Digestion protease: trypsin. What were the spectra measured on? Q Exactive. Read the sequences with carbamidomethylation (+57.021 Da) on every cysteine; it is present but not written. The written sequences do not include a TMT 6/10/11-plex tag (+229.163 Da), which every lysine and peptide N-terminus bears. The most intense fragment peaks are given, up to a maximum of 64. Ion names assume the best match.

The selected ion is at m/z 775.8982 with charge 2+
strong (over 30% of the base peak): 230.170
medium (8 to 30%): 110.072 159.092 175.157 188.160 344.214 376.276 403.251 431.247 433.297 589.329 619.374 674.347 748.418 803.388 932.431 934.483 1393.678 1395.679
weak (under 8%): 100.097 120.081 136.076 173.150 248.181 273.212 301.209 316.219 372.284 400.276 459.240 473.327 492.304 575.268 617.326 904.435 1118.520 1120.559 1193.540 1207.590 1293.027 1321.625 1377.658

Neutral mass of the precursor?
Evaluating 2 × (m/z − 1.00728) gives 1549.782 Da.

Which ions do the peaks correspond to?
376.276: y1
433.297: y2
619.374: y3
748.418: y4
934.483: y6
1120.559: y7
1207.590: y8
344.214: b1
431.247: b2
617.326: b3
674.347: b4
803.388: b5
932.431: b6
1118.520: b7
316.219: a1
403.251: a2
589.329: a3
904.435: a6
159.092: imm(W)
230.170: intact tag

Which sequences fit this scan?
* NSWGEEWGK, probability 99%

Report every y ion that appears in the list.
y1, y2, y3, y4, y6, y7 and y8.

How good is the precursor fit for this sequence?
m/z (calc) = 775.9038; error = -7.2 ppm.

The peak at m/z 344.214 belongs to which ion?
The m/z 344.214 peak is b1, meaning the first residue (N), charge 1+.